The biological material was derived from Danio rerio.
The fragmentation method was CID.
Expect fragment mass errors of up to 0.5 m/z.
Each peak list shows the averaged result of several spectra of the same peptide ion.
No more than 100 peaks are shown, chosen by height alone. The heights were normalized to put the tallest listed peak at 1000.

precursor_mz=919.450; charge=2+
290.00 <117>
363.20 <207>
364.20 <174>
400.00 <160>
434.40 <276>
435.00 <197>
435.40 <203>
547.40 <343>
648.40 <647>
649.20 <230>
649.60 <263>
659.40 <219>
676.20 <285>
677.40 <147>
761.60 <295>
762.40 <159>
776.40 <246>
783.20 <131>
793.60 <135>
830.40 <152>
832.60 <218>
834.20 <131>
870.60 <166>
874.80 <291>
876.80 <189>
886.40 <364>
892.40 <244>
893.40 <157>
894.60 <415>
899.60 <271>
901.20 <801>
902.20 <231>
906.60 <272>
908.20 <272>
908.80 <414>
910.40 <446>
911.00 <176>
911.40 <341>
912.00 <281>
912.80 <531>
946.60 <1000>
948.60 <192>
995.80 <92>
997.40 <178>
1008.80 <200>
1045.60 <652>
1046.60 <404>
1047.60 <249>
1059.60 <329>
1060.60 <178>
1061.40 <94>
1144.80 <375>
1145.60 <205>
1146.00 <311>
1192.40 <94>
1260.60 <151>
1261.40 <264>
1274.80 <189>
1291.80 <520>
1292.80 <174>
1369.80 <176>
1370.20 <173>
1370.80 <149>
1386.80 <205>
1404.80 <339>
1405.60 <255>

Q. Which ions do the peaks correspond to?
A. 290.00: b2, 363.20: y3, 434.40: y4, 547.40: y5 or b4, 648.40: y6, 676.20: b5-18, 761.60: y7, 762.40: y7 isotope, 776.40: b6-17, 793.60: b6, 832.60: y8, 892.40: b7, 893.40: b7 isotope, 910.40: precursor-18^2, 946.60: y9, 1045.60: y10, 1046.60: y10 isotope, 1059.60: b9-18, 1060.60: b9-18 isotope, 1144.80: y11, 1274.80: y12-17 or b11-17, 1291.80: y12, 1292.80: y12 isotope, 1386.80: b12-18, 1404.80: b12

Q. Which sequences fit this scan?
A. EC[+57.0215]QEFVVNALTLAMGR 99%

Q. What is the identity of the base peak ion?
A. The ion y9 gives the peak at m/z 946.60; it corresponds to the last 9 residues (NALTLAMGR), charge 1+.